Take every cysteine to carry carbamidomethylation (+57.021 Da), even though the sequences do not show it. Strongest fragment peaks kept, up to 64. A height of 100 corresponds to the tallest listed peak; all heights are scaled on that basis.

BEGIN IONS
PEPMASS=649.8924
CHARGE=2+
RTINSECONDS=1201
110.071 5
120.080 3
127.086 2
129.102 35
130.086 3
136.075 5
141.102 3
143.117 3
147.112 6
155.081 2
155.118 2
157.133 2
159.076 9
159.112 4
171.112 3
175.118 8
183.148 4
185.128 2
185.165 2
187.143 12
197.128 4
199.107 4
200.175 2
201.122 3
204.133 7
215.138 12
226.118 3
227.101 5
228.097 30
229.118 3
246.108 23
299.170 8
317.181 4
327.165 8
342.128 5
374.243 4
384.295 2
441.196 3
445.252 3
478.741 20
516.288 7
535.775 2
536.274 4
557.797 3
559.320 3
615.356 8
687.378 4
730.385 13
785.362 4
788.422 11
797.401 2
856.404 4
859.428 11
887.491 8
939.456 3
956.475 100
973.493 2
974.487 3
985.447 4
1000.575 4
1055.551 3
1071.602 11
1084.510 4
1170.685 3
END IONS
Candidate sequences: {"KVALVTGAGQGIGK": 0.90}
Mods: none | Formula: C57H103N17O17 | Calculated mass: 1297.7718 Da | Intensity explained: 20% | Observed mass: 1297.770 Da
Assignments:
129.102,y1-H2O
130.086,y1-NH3
147.112,y1
200.175,a2
204.133,y2
374.243,y4
559.320,y6
687.378,y8
788.422,y9
887.491,y10
1000.575,y11
1071.602,y12
1170.685,y13

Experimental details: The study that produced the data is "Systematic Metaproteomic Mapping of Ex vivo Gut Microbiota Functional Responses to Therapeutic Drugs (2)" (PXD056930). Experimental condition: organism: human gut metagenome; material: feces (ex vivo cultured gut microbiota). Protease used: trypsin. Mass spectrometer: Orbitrap Exploris 480. Fragmentation method: HCD.